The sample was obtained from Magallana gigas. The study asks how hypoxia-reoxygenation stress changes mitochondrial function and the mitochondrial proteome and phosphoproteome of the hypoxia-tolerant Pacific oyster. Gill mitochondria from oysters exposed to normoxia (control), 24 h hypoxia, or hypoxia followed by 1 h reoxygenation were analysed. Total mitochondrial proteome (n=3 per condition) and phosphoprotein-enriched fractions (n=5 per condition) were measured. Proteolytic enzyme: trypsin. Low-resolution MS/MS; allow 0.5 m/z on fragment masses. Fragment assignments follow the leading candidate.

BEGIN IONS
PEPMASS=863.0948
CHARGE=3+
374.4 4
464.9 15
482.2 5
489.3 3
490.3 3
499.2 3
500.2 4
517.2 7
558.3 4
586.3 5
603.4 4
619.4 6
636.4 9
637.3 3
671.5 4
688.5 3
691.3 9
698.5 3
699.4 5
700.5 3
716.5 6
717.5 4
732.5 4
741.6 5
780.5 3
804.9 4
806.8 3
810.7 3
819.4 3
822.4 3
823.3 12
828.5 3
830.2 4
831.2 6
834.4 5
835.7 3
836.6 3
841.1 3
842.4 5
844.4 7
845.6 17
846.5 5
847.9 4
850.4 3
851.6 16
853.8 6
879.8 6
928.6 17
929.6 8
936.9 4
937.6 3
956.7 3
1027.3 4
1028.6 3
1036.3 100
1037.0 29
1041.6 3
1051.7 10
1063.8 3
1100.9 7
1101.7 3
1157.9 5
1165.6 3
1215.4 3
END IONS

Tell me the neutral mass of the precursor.
The calculation (m/z − 1.00728) × 3 returns 2586.263 Da.

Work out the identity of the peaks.
y5 558.3
y9++ 464.9
y15++ 823.3
y19++ 1036.3
y19+++ 691.3
b5 517.2
b5-H2O 499.2
y9 or b17++ 928.6

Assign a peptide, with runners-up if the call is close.
#1 GTDNEPTDLYDEPLVPVSSKPSVK [0.99]

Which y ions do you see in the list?
y5, y9, y15 and y19.

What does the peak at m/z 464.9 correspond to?
mz=464.9; ion=y9++; description=the last 9 residues (PVSSKPSVK), charge 2+

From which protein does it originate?
Docking protein 1 (CGI_10014378, K1Q7H3), residues 365 to 388; number of other genes with the same peptide: 2.